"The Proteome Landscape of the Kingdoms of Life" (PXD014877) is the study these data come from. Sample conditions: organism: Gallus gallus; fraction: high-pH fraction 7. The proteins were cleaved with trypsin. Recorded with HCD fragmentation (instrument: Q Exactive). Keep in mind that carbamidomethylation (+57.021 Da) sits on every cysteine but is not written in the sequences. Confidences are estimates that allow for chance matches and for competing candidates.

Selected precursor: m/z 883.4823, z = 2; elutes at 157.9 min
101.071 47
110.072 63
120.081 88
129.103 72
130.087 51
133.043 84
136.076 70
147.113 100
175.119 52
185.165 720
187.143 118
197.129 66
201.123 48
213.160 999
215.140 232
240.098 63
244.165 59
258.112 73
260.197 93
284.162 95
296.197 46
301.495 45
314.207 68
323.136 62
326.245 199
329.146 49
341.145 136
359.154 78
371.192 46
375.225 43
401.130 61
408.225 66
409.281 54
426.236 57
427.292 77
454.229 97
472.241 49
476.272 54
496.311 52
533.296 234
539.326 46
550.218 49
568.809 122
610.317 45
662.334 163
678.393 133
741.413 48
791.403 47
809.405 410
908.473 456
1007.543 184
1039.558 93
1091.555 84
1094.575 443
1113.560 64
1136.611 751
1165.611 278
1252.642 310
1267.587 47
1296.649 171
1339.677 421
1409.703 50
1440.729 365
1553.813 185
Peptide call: LVLTSSASVVFEGTDIK
Confidence: 99%
Not ruled out: none
Modifications: none
Calculated mass: 1764.9509 Da
Matched intensity: 68%
Bonds covered: 15 of 16
Protein: Sterol-4-alpha-carboxylate 3-dehydrogenase, decarboxylating (NSDHL, A0A8V0YP23)
Residues: 112-128
Taxon: Gallus gallus
Measured neutral mass: 1764.950 Da
Identified fragments: imm F 120.081; y1-H2O 129.103; y1-NH3 130.087; y1 147.113; a2 185.165; internal-LT-CO 187.143; internal-LT-H2O 197.129; b2 213.160; internal-LT 215.140; y2 260.197; internal-VLT-H2O 296.197; internal-VLT 314.207; b3 326.245; y3 375.225; b4-H2O 409.281; b4 427.292; y4 476.272; b5-H2O 496.311; y5 533.296; y6 662.334; b8-H2O 741.413; y7 809.405; y8 908.473; y9 1007.543; y10 1094.575; y11 1165.611; y12 1252.642; y13 1339.677; y14 1440.729; y15 1553.813